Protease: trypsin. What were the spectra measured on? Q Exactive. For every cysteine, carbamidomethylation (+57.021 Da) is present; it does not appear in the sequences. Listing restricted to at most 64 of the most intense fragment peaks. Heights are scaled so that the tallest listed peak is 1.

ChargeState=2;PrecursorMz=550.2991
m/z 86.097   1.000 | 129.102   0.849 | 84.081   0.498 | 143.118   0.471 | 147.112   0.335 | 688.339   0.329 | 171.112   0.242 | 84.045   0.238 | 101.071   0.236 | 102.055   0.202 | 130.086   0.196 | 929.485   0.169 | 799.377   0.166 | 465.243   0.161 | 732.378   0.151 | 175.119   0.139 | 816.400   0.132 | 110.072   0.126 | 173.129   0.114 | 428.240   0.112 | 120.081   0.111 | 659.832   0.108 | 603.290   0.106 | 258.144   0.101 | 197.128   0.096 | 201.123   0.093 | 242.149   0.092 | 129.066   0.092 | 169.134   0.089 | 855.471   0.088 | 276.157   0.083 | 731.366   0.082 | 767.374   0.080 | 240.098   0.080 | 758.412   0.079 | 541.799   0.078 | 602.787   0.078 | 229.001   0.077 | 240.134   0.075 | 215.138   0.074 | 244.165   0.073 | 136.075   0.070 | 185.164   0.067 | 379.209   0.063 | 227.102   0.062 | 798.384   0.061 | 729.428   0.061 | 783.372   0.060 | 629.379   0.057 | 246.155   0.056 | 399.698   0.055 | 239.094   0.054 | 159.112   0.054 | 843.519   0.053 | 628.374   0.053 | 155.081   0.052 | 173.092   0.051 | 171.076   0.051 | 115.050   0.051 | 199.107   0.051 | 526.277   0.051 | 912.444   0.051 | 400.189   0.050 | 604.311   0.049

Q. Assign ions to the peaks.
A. 147.11: y1 +K; 276.16: y2 +E; 688.34: y5 +HFQ; 816.40: y6 +Q; 929.49: y7 +I; 465.24: y7^2+; 171.11: b2 +AV; 129.10: y1-18; 130.09: y1-17; 258.14: y2-18; 798.38: y6-18; 799.38: y6-17; 399.70: y6-18^2+; 400.19: y6-17^2+; 912.44: y7-17; 143.12: a2; 242.15: int IQ; 379.21: int IQH; 526.28: int IQHF; 84.05: imm. E-18; 84.08: imm. K-17; 86.10: imm. L/I; 101.07: imm. Q; 102.06: imm. E; 110.07: imm. H; 120.08: imm. F

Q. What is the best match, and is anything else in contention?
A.
* AVIQHFQEK	confident, 99%